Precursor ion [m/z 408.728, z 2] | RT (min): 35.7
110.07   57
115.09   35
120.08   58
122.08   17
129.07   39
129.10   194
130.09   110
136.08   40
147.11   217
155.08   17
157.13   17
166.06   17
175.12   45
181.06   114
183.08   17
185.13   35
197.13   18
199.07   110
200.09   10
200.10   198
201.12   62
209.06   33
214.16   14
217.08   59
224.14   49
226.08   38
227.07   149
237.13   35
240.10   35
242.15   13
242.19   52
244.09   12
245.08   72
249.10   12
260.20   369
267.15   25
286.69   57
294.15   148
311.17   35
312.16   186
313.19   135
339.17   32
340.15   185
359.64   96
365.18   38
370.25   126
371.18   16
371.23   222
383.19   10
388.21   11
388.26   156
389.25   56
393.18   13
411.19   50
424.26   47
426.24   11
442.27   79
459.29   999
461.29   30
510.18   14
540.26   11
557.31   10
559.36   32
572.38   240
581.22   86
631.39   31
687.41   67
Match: EN[Deamidated]IAQLK (0.99)
PTMs: deamidation on N2
Chemical formula: C35H61N9O13
Bonds covered: 6 of 6
Fragment annotation:
129.10,y1-H2O
130.09,y1-NH3
147.11,y1
157.13,int IA-CO
185.13,int IA
200.10,int AQ
214.16,int QL-CO
217.08,a2
227.07,b2-H2O
242.15,int QL
242.19,y2-H2O
245.08,b2
260.20,y2
286.69,y5²⁺
313.19,int IAQ
340.15,b3-H2O
370.25,y3-H2O
371.23,y3-NH3
388.26,y3
411.19,b4-H2O
442.27,y4-NH3
459.29,y4
572.38,y5
687.41,y6

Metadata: Sample from Homo sapiens. Fragmentation was done with HCD.